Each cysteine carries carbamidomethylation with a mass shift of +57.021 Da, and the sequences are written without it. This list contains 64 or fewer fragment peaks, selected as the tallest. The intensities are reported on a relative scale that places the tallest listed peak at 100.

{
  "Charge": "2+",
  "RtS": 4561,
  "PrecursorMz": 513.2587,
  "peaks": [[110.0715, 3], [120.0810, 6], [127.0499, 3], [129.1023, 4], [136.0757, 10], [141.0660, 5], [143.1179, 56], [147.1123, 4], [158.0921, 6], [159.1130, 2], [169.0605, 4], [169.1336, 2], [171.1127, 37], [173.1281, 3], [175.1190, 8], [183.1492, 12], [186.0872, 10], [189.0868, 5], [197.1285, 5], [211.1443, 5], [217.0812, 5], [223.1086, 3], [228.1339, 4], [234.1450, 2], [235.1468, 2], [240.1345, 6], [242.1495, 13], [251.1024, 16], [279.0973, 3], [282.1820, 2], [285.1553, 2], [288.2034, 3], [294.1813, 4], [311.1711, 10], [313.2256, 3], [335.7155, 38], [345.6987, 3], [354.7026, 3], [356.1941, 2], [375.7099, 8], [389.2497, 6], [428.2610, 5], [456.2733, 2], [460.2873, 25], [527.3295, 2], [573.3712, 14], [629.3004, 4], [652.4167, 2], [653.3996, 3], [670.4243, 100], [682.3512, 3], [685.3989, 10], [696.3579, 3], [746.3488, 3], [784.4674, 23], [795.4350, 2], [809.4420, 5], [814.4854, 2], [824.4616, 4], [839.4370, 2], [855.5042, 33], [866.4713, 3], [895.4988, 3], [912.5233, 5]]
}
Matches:
1. SELSSLDFK (0.90)
Modified residues: none
Monoisotopic mass: 1024.5077 Da
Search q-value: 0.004
Ions assigned:
ion	m/z
immonium F	120.0810
y1-H2O	129.1023
y1	147.1123
a2	189.0868
b2	217.0812
y2	294.1813
y6	696.3579
y7	809.4420

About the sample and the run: The proteins were cleaved with trypsin. Peptides were fragmented with HCD.